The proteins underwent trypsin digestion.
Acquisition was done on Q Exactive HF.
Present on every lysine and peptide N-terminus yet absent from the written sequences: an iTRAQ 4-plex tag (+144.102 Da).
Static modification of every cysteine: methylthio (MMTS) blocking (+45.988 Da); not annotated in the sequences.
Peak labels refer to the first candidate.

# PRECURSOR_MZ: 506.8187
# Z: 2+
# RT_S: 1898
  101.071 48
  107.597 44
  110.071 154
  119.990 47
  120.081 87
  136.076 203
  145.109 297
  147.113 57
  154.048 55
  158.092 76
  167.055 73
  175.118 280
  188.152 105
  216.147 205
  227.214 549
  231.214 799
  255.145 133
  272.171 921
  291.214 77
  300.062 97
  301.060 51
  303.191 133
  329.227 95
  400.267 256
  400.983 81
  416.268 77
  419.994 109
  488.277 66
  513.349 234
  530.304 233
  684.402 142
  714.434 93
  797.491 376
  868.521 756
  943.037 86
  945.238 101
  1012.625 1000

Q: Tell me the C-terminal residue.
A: Arginine (R)

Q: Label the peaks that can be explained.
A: 145.11 [intact tag], 158.09 [y1-NH3], 175.12 [y1], 188.15 [a1], 216.15 [b1], 255.15 [y2-NH3], 272.17 [y2], 329.23 [b2], 400.27 [b3], 513.35 [b4], 684.40 [y6], 797.49 [y7], 1012.63 [precursor]

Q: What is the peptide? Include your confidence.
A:
#1 ALALVEPR - 0.99

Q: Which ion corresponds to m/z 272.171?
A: m/z 272.171 corresponds to y2, i.e. the last 2 residues (PR), charge 1+.

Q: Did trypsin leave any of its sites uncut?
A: There are none.

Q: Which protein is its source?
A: BRO1 domain-containing protein (TRITD_1Av1G105880, A0A9R0Q6L3, Triticum turgidum), residues 78 to 85 (other genes whose proteins hold it: 6).